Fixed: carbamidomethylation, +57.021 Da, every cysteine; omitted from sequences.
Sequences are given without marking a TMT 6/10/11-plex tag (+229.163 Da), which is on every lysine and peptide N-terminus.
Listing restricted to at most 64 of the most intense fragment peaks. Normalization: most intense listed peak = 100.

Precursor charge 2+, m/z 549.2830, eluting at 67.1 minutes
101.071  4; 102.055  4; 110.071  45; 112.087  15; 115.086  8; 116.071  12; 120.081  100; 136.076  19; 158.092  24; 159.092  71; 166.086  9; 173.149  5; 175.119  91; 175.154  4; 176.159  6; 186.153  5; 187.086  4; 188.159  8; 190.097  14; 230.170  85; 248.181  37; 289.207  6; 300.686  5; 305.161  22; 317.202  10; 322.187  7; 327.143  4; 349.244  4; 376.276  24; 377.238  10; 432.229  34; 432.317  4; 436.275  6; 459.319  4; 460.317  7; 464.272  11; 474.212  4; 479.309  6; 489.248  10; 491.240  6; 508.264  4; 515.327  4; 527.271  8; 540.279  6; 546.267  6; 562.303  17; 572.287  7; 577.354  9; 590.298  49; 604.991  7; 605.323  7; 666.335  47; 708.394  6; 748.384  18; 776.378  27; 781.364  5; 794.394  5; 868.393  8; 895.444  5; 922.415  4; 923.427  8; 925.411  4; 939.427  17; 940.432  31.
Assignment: SDGTWFR (very high)
PTMs: only the fixed ones
Calculated monoisotopic mass: 1096.5504 Da
Error: +0.9 ppm
Cleavages seen: 6 of 6
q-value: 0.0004
Source protein: Complement factor H (CFH, Q28085)
Protein positions: 519-525
Species: Bos taurus
Observed mass: 1096.551 Da
Matched peaks: 120.08 -> F immonium, 175.12 -> y1, 230.17 -> cleaved tag, 159.09 -> W immonium, 590.30 -> b4, 666.34 -> y5, 432.23 -> b2, 776.38 -> b5, 158.09 -> y1-NH3, 305.16 -> y4++, 748.38 -> a5, 562.30 -> a4, 112.09 -> R-NH3 immonium, 489.25 -> b3, 317.20 -> b1, 322.19 -> y2, 572.29 -> b4-H2O, 289.21 -> a1, 540.28 -> p-H2O++, 491.24 -> y3-NH3, 781.36 -> y6, 508.26 -> y3

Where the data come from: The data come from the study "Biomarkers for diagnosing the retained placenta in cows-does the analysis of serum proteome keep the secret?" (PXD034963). Source organism: Bos taurus. Sample details: material: serum; time: 12-24 h after calving; mixed groups: retained placenta and physiologic puerperium samples plus pooled internal standard. Protease: trypsin. For these measurements the instrument was Q Exactive.